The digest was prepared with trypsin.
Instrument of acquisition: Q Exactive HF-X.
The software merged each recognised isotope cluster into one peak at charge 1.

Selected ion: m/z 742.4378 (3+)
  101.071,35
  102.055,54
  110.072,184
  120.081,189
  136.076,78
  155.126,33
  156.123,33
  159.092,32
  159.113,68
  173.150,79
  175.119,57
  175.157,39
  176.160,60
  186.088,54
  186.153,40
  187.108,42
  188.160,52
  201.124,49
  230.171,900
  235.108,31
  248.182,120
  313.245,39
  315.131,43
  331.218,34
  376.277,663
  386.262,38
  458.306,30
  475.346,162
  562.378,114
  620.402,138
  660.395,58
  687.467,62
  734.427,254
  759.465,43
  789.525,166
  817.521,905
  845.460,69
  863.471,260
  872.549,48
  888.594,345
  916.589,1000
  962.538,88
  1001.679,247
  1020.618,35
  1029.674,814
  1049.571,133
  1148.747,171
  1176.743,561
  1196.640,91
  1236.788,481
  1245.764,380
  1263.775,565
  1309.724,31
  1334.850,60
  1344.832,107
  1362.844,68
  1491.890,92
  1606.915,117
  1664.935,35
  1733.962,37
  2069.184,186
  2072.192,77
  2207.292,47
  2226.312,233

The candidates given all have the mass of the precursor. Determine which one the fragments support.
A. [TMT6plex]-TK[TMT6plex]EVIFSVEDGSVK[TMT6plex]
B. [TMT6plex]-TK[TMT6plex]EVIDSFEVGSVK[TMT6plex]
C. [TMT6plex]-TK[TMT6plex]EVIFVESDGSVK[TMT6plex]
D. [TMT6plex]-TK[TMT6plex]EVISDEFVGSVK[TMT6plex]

A fits best.

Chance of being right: 99%
Fragment ions: 102.055 -> imm E; 120.081 -> imm F; 159.113 -> internal SV-CO; 187.108 -> internal SV; 230.171 -> whole tag; 235.108 -> internal FS; 331.218 -> b1; 376.277 -> y1; 475.346 -> y2; 562.378 -> y3; 734.427 -> y5; 789.525 -> a3; 817.521 -> b3; 845.460 -> y6-H2O; 863.471 -> y6; 888.594 -> a4; 916.589 -> b4; 962.538 -> y7; 1001.679 -> a5; 1029.674 -> b5; 1049.571 -> y8; 1148.747 -> a6; 1176.743 -> b6; 1196.640 -> y9; 1245.764 -> b7-H2O; 1263.775 -> b7; 1309.724 -> y10; 1334.850 -> a8; 1344.832 -> b8-H2O; 1362.844 -> b8; 1491.890 -> b9; 1606.915 -> b10